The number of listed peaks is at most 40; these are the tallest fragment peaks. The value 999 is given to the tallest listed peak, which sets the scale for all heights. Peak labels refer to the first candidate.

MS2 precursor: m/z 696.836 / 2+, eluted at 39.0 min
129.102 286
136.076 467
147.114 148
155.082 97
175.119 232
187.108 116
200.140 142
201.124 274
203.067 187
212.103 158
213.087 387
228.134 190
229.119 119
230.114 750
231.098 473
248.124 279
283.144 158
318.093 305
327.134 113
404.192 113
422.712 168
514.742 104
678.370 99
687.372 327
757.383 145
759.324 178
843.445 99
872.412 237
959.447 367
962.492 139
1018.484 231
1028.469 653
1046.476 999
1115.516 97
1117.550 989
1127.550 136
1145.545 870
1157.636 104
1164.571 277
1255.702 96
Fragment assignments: {"y2": 248.12, "y9": 962.49, "b2": 203.07, "b3": 318.09, "b7": 759.32, "b8": 872.41, "b9": 959.45, "b10": 1046.48, "b11": 1145.55, "y2-H2O": 230.11, "y2-NH3": 231.10, "b10-H2O": 1028.47, "a10": 1018.48, "a11": 1117.55, "internal-SV": 187.11, "internal-VQ-CO": 200.14, "internal-LS": 201.12, "internal-VQ": 228.13, "internal-DL": 229.12}
Rank 1: SDDLGRDLSSVQT (near certain)
Elemental formula: C55H93N17O25
Monoisotopic mass: 1391.6529 Da
Share of listed intensity explained: 66%
Order not shown by the fragments: S1-D2, G5-D7, Q12-T13

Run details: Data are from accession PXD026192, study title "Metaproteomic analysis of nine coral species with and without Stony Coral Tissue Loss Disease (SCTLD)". The sample: organism: Pseudodiploria strigosa; material: coral nubbin (tissue with skeleton). The peptides come from proteins digested with trypsin. Spectrometer: Orbitrap Fusion Lumos.